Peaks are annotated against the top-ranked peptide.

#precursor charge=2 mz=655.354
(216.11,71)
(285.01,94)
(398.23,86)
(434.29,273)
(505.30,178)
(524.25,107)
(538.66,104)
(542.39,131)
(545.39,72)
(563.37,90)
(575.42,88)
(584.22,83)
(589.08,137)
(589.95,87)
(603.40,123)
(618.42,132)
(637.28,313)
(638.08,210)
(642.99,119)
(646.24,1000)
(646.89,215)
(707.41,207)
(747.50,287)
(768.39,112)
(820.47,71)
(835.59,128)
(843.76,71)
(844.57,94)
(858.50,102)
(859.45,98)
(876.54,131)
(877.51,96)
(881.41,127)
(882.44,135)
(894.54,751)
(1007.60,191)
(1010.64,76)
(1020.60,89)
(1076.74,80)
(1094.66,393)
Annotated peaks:
  434.29 y4
  505.30 y5
  618.42 y6
  747.50 y7
  894.54 y8
  1007.60 y9
  1094.66 y10
  216.11 b2
  563.37 b5
  398.23 b4-H2O
  545.39 b5-H2O
  858.50 b8-H2O
  876.54 b8 or y8-H2O
  1076.74 b10 or y10-H2O
  646.24 prec-H2O 2+
First choice: TNSLFELASLSK
Certainty: 99%
Mods: none
Monoisotopic mass: 1308.6925 Da
Explained intensity: 55%
Bond coverage: 7 of 11
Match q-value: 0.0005
Organism: Bacillus subtilis
Order taken from the database: T1-N2, S9-K12

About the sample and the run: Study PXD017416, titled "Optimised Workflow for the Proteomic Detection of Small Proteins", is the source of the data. Origin (species): Bacillus subtilis subsp. subtilis str. 168. Conditions of this sample: strain: 168 trp+; material: cells; extract: trypsin digest; method: LTQ Orbitrap Elite, CID. Enzyme: trypsin. Fragmentation by CID. The fragment scans are low resolution (about ±0.5 m/z).